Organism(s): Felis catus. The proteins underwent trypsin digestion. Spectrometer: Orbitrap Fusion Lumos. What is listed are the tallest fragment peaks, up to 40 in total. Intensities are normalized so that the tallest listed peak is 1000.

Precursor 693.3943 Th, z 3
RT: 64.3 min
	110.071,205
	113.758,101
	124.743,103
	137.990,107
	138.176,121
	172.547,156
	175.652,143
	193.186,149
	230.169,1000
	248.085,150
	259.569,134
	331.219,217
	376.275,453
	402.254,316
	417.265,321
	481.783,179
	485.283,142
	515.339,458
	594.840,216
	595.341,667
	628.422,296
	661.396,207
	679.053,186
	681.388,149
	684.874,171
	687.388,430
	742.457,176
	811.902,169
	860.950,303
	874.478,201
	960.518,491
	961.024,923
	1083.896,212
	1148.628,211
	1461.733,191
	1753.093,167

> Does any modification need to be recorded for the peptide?
Yes, a TMT 6/10/11-plex tag on the N-terminus and a TMT 6/10/11-plex tag on K15.

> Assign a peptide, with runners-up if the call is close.
[+229.1629]-TALINSTGEEVAMRK[+229.1629]
Estimated confidence: very high

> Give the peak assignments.
230.169	cleaved tag
331.219	b1
376.275	y1
402.254	b2
417.265	y5++
481.783	y6++
515.339	b3
628.422	b4
687.388	prec-H2O+++
742.457	b5
874.478	y14++
1148.628	y8

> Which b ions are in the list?
b1, b2, b3, b4 and b5.

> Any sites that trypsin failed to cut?
1, after R14.

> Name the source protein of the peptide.
Lamin A/C (LMNA, A0ABI7X8D9), residues 477 to 491.